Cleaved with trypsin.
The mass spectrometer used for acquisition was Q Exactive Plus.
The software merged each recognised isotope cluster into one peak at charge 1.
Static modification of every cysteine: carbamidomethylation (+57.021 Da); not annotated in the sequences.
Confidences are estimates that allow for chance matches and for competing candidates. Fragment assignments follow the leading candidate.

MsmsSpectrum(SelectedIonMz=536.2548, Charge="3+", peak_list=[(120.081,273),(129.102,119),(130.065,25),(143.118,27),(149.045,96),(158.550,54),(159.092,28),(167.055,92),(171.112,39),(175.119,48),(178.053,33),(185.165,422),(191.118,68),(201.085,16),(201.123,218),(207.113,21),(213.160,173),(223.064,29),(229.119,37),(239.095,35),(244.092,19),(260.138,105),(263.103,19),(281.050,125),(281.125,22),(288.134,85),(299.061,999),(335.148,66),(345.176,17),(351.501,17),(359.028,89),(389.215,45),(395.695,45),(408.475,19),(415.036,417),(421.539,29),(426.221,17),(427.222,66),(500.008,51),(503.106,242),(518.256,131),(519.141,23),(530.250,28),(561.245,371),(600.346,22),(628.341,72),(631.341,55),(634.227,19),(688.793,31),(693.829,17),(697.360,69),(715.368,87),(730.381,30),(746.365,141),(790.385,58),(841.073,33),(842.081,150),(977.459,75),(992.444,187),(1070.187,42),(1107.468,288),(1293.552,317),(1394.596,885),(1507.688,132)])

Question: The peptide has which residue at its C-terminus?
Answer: R = arginine.

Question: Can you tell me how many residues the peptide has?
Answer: Residue count: 13.

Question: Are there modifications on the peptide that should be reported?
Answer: None.

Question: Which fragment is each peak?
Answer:
175.119 → y_1+
335.148 → y_2+
561.245 → y_4+
281.125 → y_4++
345.176 → y_5++
790.385 → y_6+
395.695 → y_6++
992.444 → y_8+
1107.468 → y_9+
1293.552 → y_10+
1394.596 → y_11+
1507.688 → y_12+
213.160 → b_2+
688.793 → y_11-H2O++
185.165 → a_2+
530.250 → prec-H2O+++
260.138 → int TW-CO
288.134 → int TW
159.092 → immonium W

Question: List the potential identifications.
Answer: VLTWDSDTKPECR - 99%

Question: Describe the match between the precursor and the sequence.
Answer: -1.9 ppm, based on a calculated m/z of 536.2558.

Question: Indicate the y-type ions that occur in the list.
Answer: y1, y2, y4, y5, y6, y8, y9, y10, y11 and y12.